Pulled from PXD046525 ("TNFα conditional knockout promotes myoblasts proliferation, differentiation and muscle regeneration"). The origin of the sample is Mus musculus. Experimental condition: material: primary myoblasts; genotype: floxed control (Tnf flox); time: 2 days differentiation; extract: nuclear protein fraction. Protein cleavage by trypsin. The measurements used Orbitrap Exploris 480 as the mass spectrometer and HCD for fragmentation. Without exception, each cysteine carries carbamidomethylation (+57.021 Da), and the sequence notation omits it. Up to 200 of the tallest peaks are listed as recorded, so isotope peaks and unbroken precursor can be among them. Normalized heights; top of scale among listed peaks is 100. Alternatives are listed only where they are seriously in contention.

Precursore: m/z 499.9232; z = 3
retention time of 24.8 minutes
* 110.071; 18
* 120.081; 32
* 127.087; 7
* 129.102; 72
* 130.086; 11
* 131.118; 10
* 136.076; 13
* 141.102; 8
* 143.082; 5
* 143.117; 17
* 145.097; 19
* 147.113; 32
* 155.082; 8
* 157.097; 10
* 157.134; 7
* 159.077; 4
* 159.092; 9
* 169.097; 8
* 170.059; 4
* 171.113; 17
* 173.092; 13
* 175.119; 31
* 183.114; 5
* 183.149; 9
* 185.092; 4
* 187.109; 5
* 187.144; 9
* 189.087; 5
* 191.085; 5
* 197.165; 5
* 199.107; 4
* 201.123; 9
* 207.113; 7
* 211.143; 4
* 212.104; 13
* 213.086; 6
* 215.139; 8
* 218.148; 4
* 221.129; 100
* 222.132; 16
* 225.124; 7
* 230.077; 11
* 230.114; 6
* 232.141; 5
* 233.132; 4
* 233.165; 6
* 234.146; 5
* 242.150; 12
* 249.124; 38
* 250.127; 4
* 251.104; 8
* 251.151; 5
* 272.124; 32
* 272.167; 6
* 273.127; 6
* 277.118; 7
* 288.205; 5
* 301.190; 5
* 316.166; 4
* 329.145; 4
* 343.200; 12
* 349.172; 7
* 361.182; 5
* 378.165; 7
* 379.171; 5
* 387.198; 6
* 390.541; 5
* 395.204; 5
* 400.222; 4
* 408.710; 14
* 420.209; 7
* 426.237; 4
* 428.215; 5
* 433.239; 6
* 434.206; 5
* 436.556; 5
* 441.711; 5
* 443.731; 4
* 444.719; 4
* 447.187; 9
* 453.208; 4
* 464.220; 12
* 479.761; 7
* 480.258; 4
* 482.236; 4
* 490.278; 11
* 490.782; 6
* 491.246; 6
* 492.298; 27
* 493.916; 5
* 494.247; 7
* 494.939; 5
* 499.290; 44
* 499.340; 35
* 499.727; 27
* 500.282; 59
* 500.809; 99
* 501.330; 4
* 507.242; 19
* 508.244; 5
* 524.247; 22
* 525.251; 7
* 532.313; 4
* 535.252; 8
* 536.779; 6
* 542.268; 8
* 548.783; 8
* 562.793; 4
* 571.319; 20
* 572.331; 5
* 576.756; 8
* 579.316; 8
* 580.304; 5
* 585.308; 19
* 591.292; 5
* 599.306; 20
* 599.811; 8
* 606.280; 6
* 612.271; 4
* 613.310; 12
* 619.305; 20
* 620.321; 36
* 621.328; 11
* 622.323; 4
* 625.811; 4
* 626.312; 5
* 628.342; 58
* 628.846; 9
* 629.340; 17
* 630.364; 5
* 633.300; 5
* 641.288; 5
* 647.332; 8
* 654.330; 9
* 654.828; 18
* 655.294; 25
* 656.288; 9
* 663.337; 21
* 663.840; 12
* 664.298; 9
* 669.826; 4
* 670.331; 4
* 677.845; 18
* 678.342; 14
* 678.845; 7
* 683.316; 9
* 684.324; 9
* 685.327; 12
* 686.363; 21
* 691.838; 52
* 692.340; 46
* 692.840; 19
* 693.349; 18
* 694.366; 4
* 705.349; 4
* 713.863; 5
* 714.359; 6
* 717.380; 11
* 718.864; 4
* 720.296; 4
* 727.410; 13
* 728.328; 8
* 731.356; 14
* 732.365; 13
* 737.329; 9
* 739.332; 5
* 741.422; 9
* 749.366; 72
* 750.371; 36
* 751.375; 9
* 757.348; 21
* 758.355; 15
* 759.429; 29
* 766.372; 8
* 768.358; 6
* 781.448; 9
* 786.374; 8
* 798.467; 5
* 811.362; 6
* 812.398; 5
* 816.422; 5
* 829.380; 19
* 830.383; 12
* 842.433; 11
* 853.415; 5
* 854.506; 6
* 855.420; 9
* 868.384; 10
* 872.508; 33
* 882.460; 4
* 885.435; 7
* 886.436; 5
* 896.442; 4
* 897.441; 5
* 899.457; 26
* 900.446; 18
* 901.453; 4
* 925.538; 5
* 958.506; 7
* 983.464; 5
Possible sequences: unidentified
Neutral mass: 1496.748 Da